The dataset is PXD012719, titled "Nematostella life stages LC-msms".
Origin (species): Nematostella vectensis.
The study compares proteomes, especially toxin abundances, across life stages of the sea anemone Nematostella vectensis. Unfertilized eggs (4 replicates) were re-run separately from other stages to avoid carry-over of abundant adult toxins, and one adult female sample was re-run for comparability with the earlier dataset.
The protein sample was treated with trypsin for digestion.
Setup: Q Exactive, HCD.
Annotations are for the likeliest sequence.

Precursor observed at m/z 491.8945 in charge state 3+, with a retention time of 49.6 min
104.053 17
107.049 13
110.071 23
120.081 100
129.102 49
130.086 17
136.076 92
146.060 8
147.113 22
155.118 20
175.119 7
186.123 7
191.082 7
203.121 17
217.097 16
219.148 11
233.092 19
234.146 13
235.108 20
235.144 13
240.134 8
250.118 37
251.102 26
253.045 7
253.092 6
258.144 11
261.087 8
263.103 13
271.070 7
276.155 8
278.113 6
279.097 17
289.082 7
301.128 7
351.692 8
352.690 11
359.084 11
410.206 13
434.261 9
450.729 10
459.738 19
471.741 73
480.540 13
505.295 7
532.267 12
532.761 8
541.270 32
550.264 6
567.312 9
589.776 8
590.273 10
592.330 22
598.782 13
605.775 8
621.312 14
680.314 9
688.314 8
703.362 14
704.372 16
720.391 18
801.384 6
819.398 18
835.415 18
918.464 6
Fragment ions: 147.113 -> y1 +K | 276.155 -> y2 +E | 567.312 -> y4 +YK | 704.372 -> y5 +H | 352.690 -> y5++ | 819.398 -> y6 +D | 410.206 -> y6++ | 918.464 -> y7 +V | 459.738 -> y7++ | 541.270 -> y8++ +Y | 598.782 -> y9++ +D | 680.314 -> y10++ +Y | 278.113 -> b2 +NY | 129.102 -> y1-H2O | 130.086 -> y1-NH3 | 258.144 -> y2-H2O | 801.384 -> y6-H2O | 450.729 -> y7-H2O++ | 532.267 -> y8-H2O++ | 532.761 -> y8-NH3++ | 589.776 -> y9-H2O++ | 590.273 -> y9-NH3++ | 261.087 -> b2-NH3 | 250.118 -> a2 | 110.071 -> imm(H) | 136.076 -> imm(Y)
Peptide: NYDYVDHYKEK - 0.99
Mods: none; Formula: C67H92N16O22; Precursor mass error: +3.0 ppm; Explained intensity: 43%; Source protein: Uncharacterized protein (NEMVEDRAFT_v1g238064, A7RGF1); Stretches of unproven order: Y8-K9